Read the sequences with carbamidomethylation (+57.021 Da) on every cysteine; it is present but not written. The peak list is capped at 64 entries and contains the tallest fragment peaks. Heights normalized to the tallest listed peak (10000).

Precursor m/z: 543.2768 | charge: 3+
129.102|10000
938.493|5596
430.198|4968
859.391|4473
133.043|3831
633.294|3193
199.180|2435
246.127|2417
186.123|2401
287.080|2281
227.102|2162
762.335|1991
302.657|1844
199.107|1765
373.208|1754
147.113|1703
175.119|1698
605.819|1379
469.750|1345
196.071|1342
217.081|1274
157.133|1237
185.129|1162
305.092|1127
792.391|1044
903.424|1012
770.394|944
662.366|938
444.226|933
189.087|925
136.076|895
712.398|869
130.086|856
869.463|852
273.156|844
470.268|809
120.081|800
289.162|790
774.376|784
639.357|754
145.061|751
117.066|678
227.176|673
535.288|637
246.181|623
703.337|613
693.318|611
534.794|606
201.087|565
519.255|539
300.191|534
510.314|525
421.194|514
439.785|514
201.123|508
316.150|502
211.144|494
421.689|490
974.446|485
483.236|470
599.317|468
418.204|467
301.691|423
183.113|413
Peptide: GSCISGKPELESHVK, 99%
Modified residues: only the fixed ones
Elemental formula: C68H114N20O24S
Calculated monoisotopic mass: 1626.8036 Da
Mass error: +3.1 ppm
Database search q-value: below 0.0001
From protein: Rho GTPase activating protein 12 (EmuJ_000976700, A0A068YBA2)
Order not shown by the fragments: G1-S2, S5-K7, P8-E9, S12-H13
Assigned peaks:
a2: 117.07
y1-H2O: 129.10
y1-NH3: 130.09
Imm-C(cam): 133.04
b2: 145.06
y1: 147.11
y2: 246.18
internal SGK: 273.16
b3-H2O: 287.08
b3: 305.09
y8²⁺: 469.75
y4: 470.27
y5: 599.32
y11²⁺: 605.82
y12²⁺: 662.37
internal PELESH: 693.32
y6: 712.40
y8: 938.49

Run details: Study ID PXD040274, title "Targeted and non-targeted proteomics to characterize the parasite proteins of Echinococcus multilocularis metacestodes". The sample was sourced from Echinococcus multilocularis. Conditions of this sample: material: metacestode vesicle tissue; method: nanoLC C18, Q Exactive, data-dependent label-free. Proteins were digested with trypsin. Fragmentation was done with HCD.